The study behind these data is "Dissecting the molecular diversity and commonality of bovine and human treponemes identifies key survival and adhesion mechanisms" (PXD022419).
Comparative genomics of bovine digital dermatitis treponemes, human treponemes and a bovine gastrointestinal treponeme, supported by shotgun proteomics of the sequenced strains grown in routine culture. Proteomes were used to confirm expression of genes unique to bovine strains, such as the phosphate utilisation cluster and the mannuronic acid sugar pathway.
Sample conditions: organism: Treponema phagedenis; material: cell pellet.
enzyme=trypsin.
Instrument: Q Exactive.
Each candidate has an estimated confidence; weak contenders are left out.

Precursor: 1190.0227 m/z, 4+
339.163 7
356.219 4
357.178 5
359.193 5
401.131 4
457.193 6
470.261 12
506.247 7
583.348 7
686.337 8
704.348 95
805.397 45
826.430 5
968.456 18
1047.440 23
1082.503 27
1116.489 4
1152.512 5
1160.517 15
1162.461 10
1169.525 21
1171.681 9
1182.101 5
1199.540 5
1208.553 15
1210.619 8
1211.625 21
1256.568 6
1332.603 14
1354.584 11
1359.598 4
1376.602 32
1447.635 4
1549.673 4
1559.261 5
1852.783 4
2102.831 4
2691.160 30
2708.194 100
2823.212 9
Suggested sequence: IIENLQDDEEGFSDSEIDPYQDREEEITDYSNYTPTEETK - 90%
Mods: none; Formula: C202H298N48O85; Cleavages seen: 17 of 39; From protein: Small ribosomal subunit protein uS2 (rpsB, A0A0B7GX46); Neutral mass: 4756.062 Da
Annotation:
y4: 506.247
y6: 704.348
y7: 805.397
y8: 968.456
y9: 1082.503
y10: 1169.525
y11: 1332.603
y12: 1447.635
y19^2: 1160.517
y22: 2708.194
y22^2: 1354.584
y23: 2823.212
b3: 356.219
b4: 470.261
b5: 583.348
b7: 826.430
b10: 1199.540
b11: 1256.568
y3-H2O: 359.193
y6-H2O: 686.337
y10-NH3: 1152.512
b23-H2O: 2691.160
int. IEN: 357.178
int. PTEE: 457.193